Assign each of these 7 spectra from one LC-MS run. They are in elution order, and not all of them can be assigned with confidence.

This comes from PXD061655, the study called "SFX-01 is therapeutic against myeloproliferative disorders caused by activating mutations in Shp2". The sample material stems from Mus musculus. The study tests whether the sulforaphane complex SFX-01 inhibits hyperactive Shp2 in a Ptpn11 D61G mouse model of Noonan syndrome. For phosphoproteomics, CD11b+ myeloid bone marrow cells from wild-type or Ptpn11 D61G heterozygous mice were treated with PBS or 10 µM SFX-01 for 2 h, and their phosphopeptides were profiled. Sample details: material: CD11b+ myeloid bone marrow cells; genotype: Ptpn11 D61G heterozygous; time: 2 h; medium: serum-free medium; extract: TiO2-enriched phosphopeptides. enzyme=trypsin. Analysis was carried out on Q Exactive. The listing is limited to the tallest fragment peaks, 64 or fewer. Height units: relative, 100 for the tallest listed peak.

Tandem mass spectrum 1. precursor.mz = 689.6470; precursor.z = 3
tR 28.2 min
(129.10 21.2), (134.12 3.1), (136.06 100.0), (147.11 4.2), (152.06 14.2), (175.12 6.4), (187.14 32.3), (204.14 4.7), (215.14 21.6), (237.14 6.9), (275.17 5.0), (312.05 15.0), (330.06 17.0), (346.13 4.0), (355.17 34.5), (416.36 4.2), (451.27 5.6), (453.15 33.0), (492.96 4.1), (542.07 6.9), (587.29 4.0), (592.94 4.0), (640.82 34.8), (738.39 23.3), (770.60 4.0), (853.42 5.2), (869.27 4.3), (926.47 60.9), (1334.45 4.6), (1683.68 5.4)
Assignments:
147.11  y1 +K
204.14  y2 +G
275.17  y3 +A
738.39  y7
853.42  y8 +D
215.14  b2 +TL
451.27  b4 +VH
129.10  y1-H2O
187.14  a2
Sequences that fit:
1) TLVHS[Phospho]SSDGHIDPQHTAGK - 35%
2) TLVHSS[Phospho]SDGHIDPQHTAGK - 30%
3) TLVHSSS[Phospho]DGHIDPQHTAGK - 25%
Positional isomers that this scan does not fully resolve.

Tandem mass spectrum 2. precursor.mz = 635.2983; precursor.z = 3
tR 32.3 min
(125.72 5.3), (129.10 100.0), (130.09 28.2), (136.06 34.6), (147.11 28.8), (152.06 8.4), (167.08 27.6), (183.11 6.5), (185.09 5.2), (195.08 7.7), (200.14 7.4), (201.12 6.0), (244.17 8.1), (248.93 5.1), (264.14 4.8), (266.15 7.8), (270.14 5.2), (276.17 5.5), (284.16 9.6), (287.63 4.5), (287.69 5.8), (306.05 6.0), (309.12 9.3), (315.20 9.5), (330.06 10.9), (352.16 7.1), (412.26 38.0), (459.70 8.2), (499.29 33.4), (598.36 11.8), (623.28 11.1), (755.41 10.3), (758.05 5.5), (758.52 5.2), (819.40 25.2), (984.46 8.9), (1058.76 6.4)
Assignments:
147.11  y1 +K
315.20  y3 +PA
412.26  y4 +P
499.29  y5 +S
598.36  y6 +V
200.14  b2 +KA
129.10  y1-H2O
130.09  y1-NH3
201.12  y2-NH3
183.11  b2-NH3
984.46  b10-H3PO4
266.15  int PPA
284.16  int VSP
Sequences that fit:
1) KAEVDGSLS[Phospho]DSHVSPPAK - 40%
2) KAEVDGS[Phospho]LSDSHVSPPAK - 30%
3) KAEVDGSLSDS[Phospho]HVSPPAK - 20%
Positional isomers that this scan does not fully resolve.

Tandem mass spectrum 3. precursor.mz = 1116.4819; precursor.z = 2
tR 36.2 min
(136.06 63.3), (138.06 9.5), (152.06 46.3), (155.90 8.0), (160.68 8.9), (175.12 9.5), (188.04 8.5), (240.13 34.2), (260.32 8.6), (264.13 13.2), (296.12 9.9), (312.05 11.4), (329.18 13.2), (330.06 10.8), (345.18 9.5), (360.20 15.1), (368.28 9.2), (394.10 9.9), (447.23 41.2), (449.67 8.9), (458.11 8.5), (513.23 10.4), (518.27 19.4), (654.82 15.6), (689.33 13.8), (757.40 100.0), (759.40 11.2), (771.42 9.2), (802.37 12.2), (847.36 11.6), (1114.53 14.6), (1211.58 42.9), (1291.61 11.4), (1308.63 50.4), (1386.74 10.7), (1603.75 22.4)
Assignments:
175.12  y1 +R
360.20  y3 +GQ
447.23  y4 +S
518.27  y5 +A
757.40  y8 +PAA
1114.53  y12
1211.58  y13 +P
1308.63  y14 +P
654.82  y14²⁺
329.18  b4
1291.61  y14-NH3
689.33  y15-H3PO4²⁺
1603.75  y17-H3PO4
802.37  y17-H3PO4²⁺
240.13  b3-H2O
513.23  b6-H2O
345.18  int SVAS
394.10  int PES[Phospho]
Sequences that fit:
1) ASVASDPES[Phospho]PPGGNEPAAASGQR - 99%

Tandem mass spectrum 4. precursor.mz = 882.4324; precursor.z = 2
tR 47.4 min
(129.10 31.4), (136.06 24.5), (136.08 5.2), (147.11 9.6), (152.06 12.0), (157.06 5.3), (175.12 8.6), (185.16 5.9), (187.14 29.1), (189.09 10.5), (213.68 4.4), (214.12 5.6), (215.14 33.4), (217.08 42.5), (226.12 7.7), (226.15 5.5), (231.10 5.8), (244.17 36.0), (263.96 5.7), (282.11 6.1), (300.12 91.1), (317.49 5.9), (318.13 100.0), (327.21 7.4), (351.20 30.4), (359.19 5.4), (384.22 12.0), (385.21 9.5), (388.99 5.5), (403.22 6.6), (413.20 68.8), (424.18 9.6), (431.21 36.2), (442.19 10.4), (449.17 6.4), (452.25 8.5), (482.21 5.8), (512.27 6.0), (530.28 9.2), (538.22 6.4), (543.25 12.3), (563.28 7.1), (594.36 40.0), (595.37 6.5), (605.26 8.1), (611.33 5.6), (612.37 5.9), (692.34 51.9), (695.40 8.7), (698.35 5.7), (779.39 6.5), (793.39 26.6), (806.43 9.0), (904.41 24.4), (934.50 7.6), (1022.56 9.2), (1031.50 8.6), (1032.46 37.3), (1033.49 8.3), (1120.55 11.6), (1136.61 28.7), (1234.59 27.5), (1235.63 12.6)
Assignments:
147.11  y1 +K
244.17  y2 +P
692.34  y6
793.39  y7 +T
1120.55  y10 +AQQ
1234.59  y11 +N
217.08  b2 +SE
318.13  b3 +T
431.21  b4 +L
530.28  b5 +V
129.10  y1-H2O
226.15  y2-H2O
327.21  y3-H3PO4
384.22  y4-H3PO4
594.36  y6-H3PO4
695.40  y7-H3PO4
904.41  y8-NH3
1031.50  y9-H2O
1022.56  y10-H3PO4
1136.61  y11-H3PO4
300.12  b3-H2O
413.20  b4-H2O
512.27  b5-H2O
189.09  a2
403.22  a4
187.14  int TL-CO
214.12  int VN
215.14  int TL
231.10  int ET
Sequences that fit:
1) SETLVNAQQTPLGT[Phospho]PK - 99%
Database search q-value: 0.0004

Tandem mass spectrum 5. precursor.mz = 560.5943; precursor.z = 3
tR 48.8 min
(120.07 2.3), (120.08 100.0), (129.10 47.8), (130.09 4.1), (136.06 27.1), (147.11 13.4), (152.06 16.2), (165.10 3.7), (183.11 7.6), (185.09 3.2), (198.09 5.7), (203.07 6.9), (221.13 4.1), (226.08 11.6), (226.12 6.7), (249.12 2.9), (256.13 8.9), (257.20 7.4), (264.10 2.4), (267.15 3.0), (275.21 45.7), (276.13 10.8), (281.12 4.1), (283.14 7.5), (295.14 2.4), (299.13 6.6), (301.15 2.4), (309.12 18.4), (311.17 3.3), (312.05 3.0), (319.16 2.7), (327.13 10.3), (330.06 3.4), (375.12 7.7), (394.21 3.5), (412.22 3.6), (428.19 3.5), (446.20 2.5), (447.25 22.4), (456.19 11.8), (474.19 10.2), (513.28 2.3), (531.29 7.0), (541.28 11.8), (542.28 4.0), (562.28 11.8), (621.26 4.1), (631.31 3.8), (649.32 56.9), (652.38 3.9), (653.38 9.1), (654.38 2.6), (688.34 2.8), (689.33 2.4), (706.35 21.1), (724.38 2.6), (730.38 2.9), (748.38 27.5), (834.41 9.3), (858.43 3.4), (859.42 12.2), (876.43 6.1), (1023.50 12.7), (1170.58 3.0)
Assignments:
147.11  y1 +K
275.21  y2 +K
447.25  y4 +GD
562.28  y5 +D
649.32  y6 +S
748.38  y7 +V
876.43  y8 +Q
1023.50  y9 +F
1170.58  y10 +F
129.10  y1-H2O
130.09  y1-NH3
257.20  y2-H2O
631.31  y6-H2O
730.38  y7-H2O
858.43  y8-H2O
859.42  y8-NH3
183.11  b2-H3PO4
311.17  b3-H3PO4
412.22  b4-H3PO4
706.35  b6-H3PO4
834.41  b7-H3PO4
203.07  int SD
221.13  int TF-CO
249.12  int TF
267.15  int FF-CO
276.13  int FQ
295.14  int FF
301.15  int GDK
375.12  int SDGD
120.08  imm F
Sequences that fit:
1) LS[Phospho]QTFFQVSDGDKK - 95%
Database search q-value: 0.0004

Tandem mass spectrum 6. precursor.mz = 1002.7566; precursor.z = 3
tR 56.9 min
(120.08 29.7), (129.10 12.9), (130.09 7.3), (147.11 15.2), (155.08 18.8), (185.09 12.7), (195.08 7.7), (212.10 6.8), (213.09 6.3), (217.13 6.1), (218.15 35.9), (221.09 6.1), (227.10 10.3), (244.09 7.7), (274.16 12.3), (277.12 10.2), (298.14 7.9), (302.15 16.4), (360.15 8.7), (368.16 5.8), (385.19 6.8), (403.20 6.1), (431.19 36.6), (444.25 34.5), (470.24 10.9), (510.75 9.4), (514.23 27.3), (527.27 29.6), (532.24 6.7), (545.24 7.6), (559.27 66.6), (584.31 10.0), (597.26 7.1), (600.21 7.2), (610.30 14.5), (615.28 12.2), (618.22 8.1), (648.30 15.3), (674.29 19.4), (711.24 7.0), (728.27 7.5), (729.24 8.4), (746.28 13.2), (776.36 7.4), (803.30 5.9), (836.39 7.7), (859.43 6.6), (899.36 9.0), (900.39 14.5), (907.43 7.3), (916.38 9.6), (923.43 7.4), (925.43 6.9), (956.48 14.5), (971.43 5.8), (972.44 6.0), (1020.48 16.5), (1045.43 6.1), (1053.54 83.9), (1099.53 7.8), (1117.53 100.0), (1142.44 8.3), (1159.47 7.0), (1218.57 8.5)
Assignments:
147.11  y1 +K
218.15  y2 +A
444.25  y4 +PE
648.30  y6 +GM[Oxidation]
776.36  y7 +Q
923.43  y8 +F
1020.48  y9 +P
510.75  y9²⁺
1117.53  y10 +P
559.27  y10²⁺
129.10  y1-H2O
130.09  y1-NH3
584.31  y6-CH4SO
859.43  y8-CH4SO
956.48  y9-CH4SO
1053.54  y10-CH4SO
1099.53  y10-H2O
527.27  y10-CH4SO²⁺
618.22  b6-H3PO4
746.28  b7-H3PO4
803.30  b8-H3PO4
916.38  b9-H3PO4
1045.43  b10-H3PO4
1159.47  b11-H3PO4
155.08  int PG
212.10  int NP
227.10  int PE
244.09  int EN
277.12  int FE
298.14  int PEA
302.15  int PGF
431.19  int PGFE
470.24  int PPFQ
532.24  int PGFET
674.29  int PPFQGM[Oxidation]
120.08  imm F
Sequences that fit:
1) MDSS[Phospho]NTQGIENPGFETTPPFQGM[Oxidation]PEAK - 45%
2) MDS[Phospho]SNTQGIENPGFETTPPFQGM[Oxidation]PEAK - 40%
3) MDSSNT[Phospho]QGIENPGFETTPPFQGM[Oxidation]PEAK - 15%
Positional isomers that this scan does not fully resolve.

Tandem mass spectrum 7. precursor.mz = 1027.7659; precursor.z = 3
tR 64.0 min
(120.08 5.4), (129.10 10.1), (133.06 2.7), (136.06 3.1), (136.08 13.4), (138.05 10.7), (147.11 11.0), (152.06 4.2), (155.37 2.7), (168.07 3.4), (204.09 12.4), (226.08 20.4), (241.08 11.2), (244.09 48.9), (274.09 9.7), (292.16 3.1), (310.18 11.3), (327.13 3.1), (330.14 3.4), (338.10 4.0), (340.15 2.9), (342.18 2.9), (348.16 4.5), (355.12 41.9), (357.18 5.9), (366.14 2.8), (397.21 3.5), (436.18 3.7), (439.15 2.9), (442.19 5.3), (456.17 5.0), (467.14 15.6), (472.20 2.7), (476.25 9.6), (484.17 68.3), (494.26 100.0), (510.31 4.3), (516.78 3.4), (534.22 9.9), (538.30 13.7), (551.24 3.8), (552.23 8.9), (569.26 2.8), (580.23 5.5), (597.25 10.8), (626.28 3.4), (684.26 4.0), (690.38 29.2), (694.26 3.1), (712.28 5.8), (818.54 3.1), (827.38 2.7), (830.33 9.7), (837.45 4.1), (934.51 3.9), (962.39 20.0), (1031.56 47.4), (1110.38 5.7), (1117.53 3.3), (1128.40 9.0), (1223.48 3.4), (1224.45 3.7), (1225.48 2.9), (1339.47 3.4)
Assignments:
147.11  y1 +K
310.18  y2 +Y
397.21  y3 +S
494.26  y4 +P
690.38  y6 +PV
837.45  y7 +F
1031.56  y9 +PP
241.08  b2 +[Gln->pyro-Glu]-QE
355.12  b3 +N
484.17  b4 +E
597.25  b5 +L
712.28  b6 +D
129.10  y1-H2O
292.16  y2-H2O
476.25  y4-H2O
338.10  b3-NH3
467.14  b4-NH3
580.23  b5-NH3
694.26  b6-H2O
327.13  a3
456.17  a4
569.26  a5
226.08  int EN-H2O
244.09  int EN
330.14  int PSY-H2O
342.18  int PPF
348.16  int PSY
357.18  int NEL
538.30  int PPFPV
120.08  imm F
136.08  imm Y
Sequences that fit:
1) [Gln->pyro-Glu]-QENELDLGSDTADHGGC[Carbamidomethyl]ST[Phospho]PPFPVPSYK - 40%
2) [Gln->pyro-Glu]-QENELDLGSDTADHGGC[Carbamidomethyl]S[Phospho]TPPFPVPSYK - 40%
3) [Gln->pyro-Glu]-QENELDLGS[Phospho]DTADHGGC[Carbamidomethyl]STPPFPVPSYK - 5%
4) another sequence or form - 15%
Positional isomers that this scan does not fully resolve.